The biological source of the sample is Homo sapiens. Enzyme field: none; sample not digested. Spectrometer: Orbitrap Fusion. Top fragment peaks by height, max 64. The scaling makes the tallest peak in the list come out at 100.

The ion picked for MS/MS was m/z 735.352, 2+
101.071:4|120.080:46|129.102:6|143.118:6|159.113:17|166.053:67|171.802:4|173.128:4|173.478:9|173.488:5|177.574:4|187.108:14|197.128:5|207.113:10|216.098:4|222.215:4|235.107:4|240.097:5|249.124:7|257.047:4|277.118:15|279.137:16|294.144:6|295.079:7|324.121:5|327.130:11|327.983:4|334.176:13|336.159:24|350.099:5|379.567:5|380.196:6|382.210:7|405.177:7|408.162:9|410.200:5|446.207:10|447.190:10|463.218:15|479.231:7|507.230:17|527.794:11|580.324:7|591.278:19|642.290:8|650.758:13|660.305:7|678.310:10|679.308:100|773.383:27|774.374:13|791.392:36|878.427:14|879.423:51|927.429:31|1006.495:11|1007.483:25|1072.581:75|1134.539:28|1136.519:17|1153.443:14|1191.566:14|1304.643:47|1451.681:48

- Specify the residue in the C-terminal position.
  It is methionine (M).

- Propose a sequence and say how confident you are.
  SVFEQSLSQQGLM[+15.9949] (prob. 0.99)

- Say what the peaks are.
  166.053 y1, 279.137 y2, 336.159 y3, 679.308 y6, 879.423 y8, 1007.483 y9, 1136.519 y10, 187.108 b2, 334.176 b3, 463.218 b4, 591.278 b5, 678.310 b6, 791.392 b7, 878.427 b8, 1134.539 b10, 1191.566 b11, 1304.643 b12, 446.207 y4-18, 447.190 y4-17, 660.305 b6-18, 773.383 b7-18, 774.374 b7-17, 159.113 a2, 216.098 int. QS, 249.124 int. FE-28, 277.118 int. FE, 405.177 int. FEQ, 101.071 imm(Q), 120.080 imm(F)

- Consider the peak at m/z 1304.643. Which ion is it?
  m/z: 1304.643 | Ion: b12 | Description: the first 12 residues (SVFEQSLSQQGL), charge 1+